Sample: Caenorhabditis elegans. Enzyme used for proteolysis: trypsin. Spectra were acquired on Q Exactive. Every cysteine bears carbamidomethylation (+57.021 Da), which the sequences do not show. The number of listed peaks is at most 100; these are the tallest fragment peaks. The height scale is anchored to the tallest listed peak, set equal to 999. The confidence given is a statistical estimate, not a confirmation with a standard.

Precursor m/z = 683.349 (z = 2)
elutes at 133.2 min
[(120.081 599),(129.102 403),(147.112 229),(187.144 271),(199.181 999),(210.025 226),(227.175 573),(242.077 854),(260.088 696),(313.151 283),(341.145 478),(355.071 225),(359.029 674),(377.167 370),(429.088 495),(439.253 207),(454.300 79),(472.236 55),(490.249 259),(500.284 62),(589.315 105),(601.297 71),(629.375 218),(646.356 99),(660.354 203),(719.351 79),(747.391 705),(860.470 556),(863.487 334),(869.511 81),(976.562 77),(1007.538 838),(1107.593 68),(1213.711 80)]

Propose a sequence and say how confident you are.
DGSVFLSAVIDDK
Certainty: near certain

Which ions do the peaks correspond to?
Imm-F = 120.081; y_1-H2O = 129.102; y_1 = 147.112; b_3-H2O = 242.077; b_3 = 260.088; b_4-H2O = 341.145; y_3 = 377.167; y_4-H2O = 472.236; y_4 = 490.249; y_5 = 589.315; b_6-H2O = 601.297; y_6 = 660.354; y_7 = 747.391; y_8 = 860.470; y_9 = 1007.538

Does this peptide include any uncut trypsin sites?
Zero.

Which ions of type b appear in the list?
b3.

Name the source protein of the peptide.
Multifunctional fusion protein (alh-6, G5EC31), residues 382 to 394.

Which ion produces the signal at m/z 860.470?
m/z 860.470 is labelled y_8, which refers to the last 8 residues (LSAVIDDK), charge 1+.